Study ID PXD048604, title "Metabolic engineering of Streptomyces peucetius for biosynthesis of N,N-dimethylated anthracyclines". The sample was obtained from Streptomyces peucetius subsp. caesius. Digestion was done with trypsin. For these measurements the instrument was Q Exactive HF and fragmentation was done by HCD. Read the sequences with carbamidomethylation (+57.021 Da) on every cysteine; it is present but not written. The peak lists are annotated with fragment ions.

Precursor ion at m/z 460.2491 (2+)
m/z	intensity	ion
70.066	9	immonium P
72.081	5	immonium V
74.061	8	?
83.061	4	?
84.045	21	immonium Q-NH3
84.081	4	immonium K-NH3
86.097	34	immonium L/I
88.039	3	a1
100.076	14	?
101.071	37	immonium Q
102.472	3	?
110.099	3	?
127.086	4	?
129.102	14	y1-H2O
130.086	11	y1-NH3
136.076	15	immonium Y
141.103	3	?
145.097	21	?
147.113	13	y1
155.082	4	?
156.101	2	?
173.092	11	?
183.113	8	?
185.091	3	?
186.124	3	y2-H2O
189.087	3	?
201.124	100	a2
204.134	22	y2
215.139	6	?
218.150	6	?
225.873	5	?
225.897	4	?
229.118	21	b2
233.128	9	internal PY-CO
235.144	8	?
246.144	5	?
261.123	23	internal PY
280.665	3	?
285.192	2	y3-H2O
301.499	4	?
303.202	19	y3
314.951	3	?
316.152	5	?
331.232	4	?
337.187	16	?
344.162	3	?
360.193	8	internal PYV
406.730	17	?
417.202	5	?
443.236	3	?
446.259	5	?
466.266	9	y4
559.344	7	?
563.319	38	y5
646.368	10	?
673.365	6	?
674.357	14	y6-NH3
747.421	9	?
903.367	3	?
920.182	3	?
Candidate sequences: {"DLQPYVGK": 0.99}
Mods: none; Calculated monoisotopic mass: 918.4811 Da; Mass error: +2.8 ppm; Share of listed intensity explained: 65%; Protein's organism: Streptomyces peucetius; Measured neutral mass: 918.484 Da
Looks chimeric with: ATTSLDLAK/2 at m/z 460.26, with 173.092 b2, 218.150 y2, 331.232 y3, 446.259 y4, 559.344 y5, 747.421 y7